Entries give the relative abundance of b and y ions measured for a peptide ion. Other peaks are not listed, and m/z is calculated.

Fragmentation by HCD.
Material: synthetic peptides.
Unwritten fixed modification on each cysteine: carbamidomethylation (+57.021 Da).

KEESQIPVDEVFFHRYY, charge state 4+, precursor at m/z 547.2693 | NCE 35
182.081 799 y1
258.145 70 b2
301.643 80 b5²⁺
319.656 70 y4²⁺
345.145 160 y2
387.187 120 b3
393.190 90 y5²⁺
466.724 90 y6²⁺
491.238 879 y11³⁺
501.246 230 y3
516.259 100 y7²⁺
580.780 100 y8²⁺
602.278 999 b5
638.305 709 y4
687.828 240 y10²⁺
715.362 240 b6
736.354 859 y11²⁺
785.373 310 y5
792.896 20 y12²⁺
932.441 390 y6
1031.510 120 y7
1160.552 50 y8
1275.579 90 y9

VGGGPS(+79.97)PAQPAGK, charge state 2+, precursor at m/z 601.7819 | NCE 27
147.113 60 y1
157.097 30 b2
204.134 160 y2
214.119 20 b3
271.140 90 b4
275.171 40 y3
372.224 999 y4
466.716 360 y9²⁺
495.226 180 y10²⁺
500.283 70 y5
523.737 210 y11²⁺
535.191 30 b6
552.248 220 y12²⁺
571.320 20 y6
668.373 300 y7
703.281 20 b8
831.340 200 b9
932.424 90 y9
989.445 10 y10
999.430 40 b11
1046.467 20 y11
1056.451 20 b12
1103.488 50 y12

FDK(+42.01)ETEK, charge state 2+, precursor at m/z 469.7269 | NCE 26
147.113 150 y1
263.103 280 b2
276.155 60 y2
338.679 70 y5²⁺
377.203 180 y3
396.193 60 y6²⁺
433.208 150 b3
506.246 210 y4
562.251 50 b4
663.298 30 b5
676.351 799 y5
791.378 999 y6

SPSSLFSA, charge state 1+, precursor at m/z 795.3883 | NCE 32
177.087 145 y2
185.092 677 b2
272.124 628 b3
324.155 226 y3
359.156 999 b4
472.240 935 b5
619.309 354 b6
706.341 177 b7
708.356 81 y7

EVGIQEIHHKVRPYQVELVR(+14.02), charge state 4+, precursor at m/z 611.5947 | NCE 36
189.135 190 y1
229.118 80 b2
286.140 20 b3
401.287 50 y3
513.304 190 y12³⁺
530.330 30 y4
558.990 340 y13³⁺
587.341 110 y9²⁺
596.685 140 y14³⁺
636.875 240 y10²⁺
639.699 170 y15³⁺
682.385 519 y16³⁺
700.922 619 y11²⁺
720.080 110 y17³⁺
739.087 689 y18³⁺
769.452 999 y12²⁺
837.981 689 y13²⁺
894.523 310 y14²⁺
959.044 250 y15²⁺
1017.573 140 y8
1023.074 220 y16²⁺

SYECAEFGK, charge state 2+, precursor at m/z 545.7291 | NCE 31
147.113 50 y1
204.134 200 y2
251.103 420 b2
351.203 430 y3
356.160 30 y6²⁺
380.145 50 b3
420.681 20 y7²⁺
480.245 150 y4
502.213 50 y8²⁺
540.176 10 b4
551.282 260 y5
711.313 549 y6
840.356 999 y7
1003.419 30 y8

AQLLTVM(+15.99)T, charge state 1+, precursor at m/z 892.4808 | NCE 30
200.103 779 b2
267.101 709 y2
313.187 999 b3
366.169 220 y3
426.271 150 b4
467.217 130 y4
527.319 160 b5
580.301 70 y5
626.387 80 b6
693.385 20 y6
773.423 40 b7

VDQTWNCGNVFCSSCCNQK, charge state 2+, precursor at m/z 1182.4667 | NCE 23
275.171 60 y2
389.214 70 y3
444.209 170 b4
549.245 150 y4
630.288 240 b5
709.276 240 y5
744.331 140 b6
796.308 270 y6
883.340 539 y7
904.362 140 b7
960.866 340 y15²⁺
961.383 320 b8
1011.390 330 y16²⁺
1043.370 809 y8
1075.426 579 b9
1190.439 999 y9
1289.507 190 y10
1321.563 220 b11
1403.550 70 y11
1460.572 260 y12
1481.594 140 b12
1620.602 50 y13
1734.645 80 y14

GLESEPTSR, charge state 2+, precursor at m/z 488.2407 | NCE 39
171.113 370 b2
175.119 170 y1
230.629 120 y4²⁺
262.151 80 y2
300.155 30 b3
363.199 80 y3
460.251 999 y4
589.294 110 y5
676.326 519 y6
805.369 380 y7

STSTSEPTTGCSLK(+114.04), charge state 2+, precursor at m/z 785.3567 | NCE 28
189.087 130 b2
261.156 370 y1
276.119 20 b3
374.240 100 y2
377.167 40 b4
461.272 100 y3
464.199 20 b5
489.240 30 y8²⁺
593.241 60 b6
621.302 40 y4
647.801 10 y11²⁺
678.324 130 y5
691.317 30 y12²⁺
779.372 100 y6
880.419 40 y7
977.472 999 y8
1106.515 80 y9
1109.442 10 b11
1193.547 120 y10
1294.594 40 y11
1309.558 10 b13
1381.626 40 y12

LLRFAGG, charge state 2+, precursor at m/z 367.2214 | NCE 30
133.061 280 y2
204.098 20 y3
227.175 50 b2
351.166 20 y4
383.277 140 b3
507.267 819 y5
530.345 90 b4
601.382 210 b5
620.352 999 y6
658.404 100 b6

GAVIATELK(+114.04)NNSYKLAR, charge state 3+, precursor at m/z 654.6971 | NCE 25
129.066 20 b2
175.119 10 y1
228.134 260 b3
246.156 10 y2
341.218 70 b4
359.240 20 y3
412.255 50 b5
483.262 40 y8²⁺
487.335 10 y4
513.303 10 b6
604.331 70 y9²⁺
642.346 10 b7
650.398 10 y5
660.873 120 y10²⁺
725.394 130 y11²⁺
737.430 20 y6
755.430 20 b8
775.918 579 y12²⁺
802.426 70 b14²⁺
811.436 999 y13²⁺
851.473 20 y7
858.968 50 b15²⁺
867.979 509 y14²⁺
917.513 60 y15²⁺
965.516 30 y8
1207.654 20 y9

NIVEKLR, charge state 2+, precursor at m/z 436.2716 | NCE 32
175.119 100 y1
228.134 999 b2
288.203 70 y2
322.708 70 y5²⁺
327.203 340 b3
379.250 40 y6²⁺
416.298 170 y3
545.341 340 y4
644.409 999 y5
757.493 190 y6